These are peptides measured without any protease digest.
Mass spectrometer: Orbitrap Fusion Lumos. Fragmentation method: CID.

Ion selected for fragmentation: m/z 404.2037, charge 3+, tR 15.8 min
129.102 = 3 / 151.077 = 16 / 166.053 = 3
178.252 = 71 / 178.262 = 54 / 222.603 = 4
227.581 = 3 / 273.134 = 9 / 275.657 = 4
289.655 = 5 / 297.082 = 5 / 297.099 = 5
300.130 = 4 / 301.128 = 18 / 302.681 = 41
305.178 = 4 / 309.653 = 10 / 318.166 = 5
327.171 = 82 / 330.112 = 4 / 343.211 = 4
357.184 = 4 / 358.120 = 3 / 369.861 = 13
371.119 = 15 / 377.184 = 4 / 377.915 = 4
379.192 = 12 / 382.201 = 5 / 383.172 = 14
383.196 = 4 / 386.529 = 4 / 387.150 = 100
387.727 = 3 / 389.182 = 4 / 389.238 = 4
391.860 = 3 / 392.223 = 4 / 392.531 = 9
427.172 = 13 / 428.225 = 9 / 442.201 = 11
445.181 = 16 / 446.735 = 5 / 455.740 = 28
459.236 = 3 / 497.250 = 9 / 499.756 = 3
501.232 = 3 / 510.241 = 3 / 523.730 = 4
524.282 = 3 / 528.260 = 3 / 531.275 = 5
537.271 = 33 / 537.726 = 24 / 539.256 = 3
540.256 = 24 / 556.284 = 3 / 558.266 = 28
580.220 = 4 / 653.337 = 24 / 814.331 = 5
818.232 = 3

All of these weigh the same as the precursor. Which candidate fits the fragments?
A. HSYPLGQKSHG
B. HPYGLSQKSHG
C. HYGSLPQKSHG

C.

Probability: 0.99
Annotated peaks: 273.13 [a2]; 300.13 [y3]; 301.13 [b2]; 318.17 [y6-H2O 2+]; 327.17 [y6 2+]; 427.17 [b4-H2O]; 428.23 [y4]; 445.18 [b4]; 446.74 [y9-H2O 2+]; 455.74 [y9 2+]; 499.76 [b9 2+]; 537.27 [y10 2+]; 539.26 [y5-NH3]; 540.26 [b5-H2O]; 556.28 [y5]; 558.27 [b5]; 653.34 [y6]